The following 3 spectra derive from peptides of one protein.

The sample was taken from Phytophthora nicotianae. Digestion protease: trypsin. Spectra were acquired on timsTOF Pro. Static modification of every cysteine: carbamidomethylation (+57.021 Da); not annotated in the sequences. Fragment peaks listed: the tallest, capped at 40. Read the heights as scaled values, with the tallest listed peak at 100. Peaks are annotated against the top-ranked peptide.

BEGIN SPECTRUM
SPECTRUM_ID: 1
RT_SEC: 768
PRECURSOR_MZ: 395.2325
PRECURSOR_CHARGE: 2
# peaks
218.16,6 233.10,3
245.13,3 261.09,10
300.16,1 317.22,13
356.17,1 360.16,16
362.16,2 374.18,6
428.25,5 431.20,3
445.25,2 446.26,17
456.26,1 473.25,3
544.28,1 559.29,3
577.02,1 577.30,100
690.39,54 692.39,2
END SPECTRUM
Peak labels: 317.22: y(3); 446.26: y(4); 577.30: y(5); 690.39: y(6); 473.25: b(4); 428.25: y(4)-H2O; 559.29: y(5)-H2O; 445.25: a(4); 233.10: int ME-CO; 245.13: int IM; 261.09: int ME; 300.16: int EVA; 356.17: int IME-H2O; 360.16: int MEV; 374.18: int IME; 431.20: int MEVA
Best hit: VIMEVAK
Estimated confidence: almost certain

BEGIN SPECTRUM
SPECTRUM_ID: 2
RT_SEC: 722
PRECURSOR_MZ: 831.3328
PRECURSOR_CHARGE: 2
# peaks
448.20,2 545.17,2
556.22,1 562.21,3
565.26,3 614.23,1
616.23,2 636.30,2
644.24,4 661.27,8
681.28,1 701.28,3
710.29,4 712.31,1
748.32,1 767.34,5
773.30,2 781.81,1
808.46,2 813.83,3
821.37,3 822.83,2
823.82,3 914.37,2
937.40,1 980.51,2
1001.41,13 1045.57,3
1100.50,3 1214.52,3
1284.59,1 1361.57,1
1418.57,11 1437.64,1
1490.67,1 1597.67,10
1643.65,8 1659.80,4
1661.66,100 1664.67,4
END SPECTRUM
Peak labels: 565.26: y(5); 636.30: y(6); 767.34: y(7); 914.37: y(8); 1001.41: y(9); 1100.50: y(10); 1214.52: y(11); 1361.57: y(12); 681.28: y(12)^2; 1418.57: y(13); 661.27: b(6); 701.28: y(13)-NH3^2; 545.17: b(5)-NH3; 644.24: b(6)-NH3; 822.83: precursor-NH3^2; 1661.66: precursor
Best hit: DQGM[+15.9949]NVSM[+15.9949]MADSTSR
Estimated confidence: highly likely

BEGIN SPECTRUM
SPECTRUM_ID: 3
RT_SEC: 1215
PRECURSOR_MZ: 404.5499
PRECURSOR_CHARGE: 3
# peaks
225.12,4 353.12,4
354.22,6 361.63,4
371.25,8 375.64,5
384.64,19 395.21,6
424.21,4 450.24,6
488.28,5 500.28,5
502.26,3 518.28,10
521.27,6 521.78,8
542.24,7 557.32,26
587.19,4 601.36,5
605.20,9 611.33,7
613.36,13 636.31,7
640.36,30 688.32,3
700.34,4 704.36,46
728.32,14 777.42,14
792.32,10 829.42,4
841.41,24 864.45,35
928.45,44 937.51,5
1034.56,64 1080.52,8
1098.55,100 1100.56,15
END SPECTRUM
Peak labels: 557.32: y(4); 704.36: y(5); 928.45: y(7); 521.27: y(8)^2; 1098.55: y(9); 841.41: b(7); 354.22: y(3)-NH3; 640.36: y(5)-CH4SO; 777.42: y(6)-CH4SO; 864.45: y(7)-CH4SO; 1034.56: y(9)-CH4SO; 395.21: int GLSH
Best hit: LGLSHM[+15.9949]WPVR
Estimated confidence: almost certain

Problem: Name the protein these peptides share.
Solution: H(+)-transporting two-sector ATPase (AM587_10013361, W2I7V0).

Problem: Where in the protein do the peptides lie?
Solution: LGLSHMWPVR (206-215), DQGMNVSMMADSTSR (342-356), VIMEVAK (510-516).

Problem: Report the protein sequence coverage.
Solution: They cover 32 of 618 residues (5%).